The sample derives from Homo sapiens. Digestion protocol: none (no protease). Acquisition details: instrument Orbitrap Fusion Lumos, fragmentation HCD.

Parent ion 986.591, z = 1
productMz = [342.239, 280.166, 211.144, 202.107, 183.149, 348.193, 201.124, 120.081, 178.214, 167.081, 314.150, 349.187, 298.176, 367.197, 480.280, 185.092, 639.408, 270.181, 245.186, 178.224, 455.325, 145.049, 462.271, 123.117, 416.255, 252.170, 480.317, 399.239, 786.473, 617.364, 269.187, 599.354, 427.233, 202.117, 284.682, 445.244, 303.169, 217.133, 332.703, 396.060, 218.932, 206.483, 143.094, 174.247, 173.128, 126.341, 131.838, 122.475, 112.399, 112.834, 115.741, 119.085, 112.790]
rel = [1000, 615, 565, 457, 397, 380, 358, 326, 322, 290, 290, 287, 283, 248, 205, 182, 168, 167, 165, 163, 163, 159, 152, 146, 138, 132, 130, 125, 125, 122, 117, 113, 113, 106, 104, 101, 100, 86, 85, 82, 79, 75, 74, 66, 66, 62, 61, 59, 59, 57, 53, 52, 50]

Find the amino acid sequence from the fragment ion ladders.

For the precursor at m/z 986.591 in charge state 1+, the neutral mass is 985.584 Da.

y series | from C-terminus | start H2O + H+ (19.018):
y2 245.186: +226.168 = possibly L/I + L/I
y3 342.239: +97.053 = P
y4 455.325: +113.086 = L/I
y6 639.408: +184.083 = a gap, perhaps P + S
y7 786.473: +147.065 = F
Delta mass, final y ion to intact peptide (MH+): 200.12 = a gap, perhaps L/I + S, or T + V

Starting from a proton (1.007), the b series reads from the N-terminus:
b2 201.124: +200.117 = a gap, perhaps L/I + S, or T + V
b3 348.193: +147.069 = F
b4 445.244: +97.051 = P

The complement of y 455.325 lies 87.03 from b 445.244: S

Result: [gap 200.117]FPSLP[gap 226.168], incomplete where a mass is shown. Mass does not tell L from I, so L stands for either.

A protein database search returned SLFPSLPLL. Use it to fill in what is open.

SL accounts for the 200.117 gap (calc. 200.116).
LL accounts for the 226.168 gap (calc. 226.168).
Total: 985.585 Da calculated, 985.584 Da from the precursor.

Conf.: 0.99
Peaks accounted for: {"342.239": "y3", "280.166": "PSL-H2O internal", "348.193": "b3", "201.124": "b2", "120.081": "imm. F", "298.176": "PSL internal", "639.408": "y6", "245.186": "y2", "455.325": "y4", "786.473": "y7", "427.233": "b4-H2O", "445.244": "b4", "173.128": "a2"}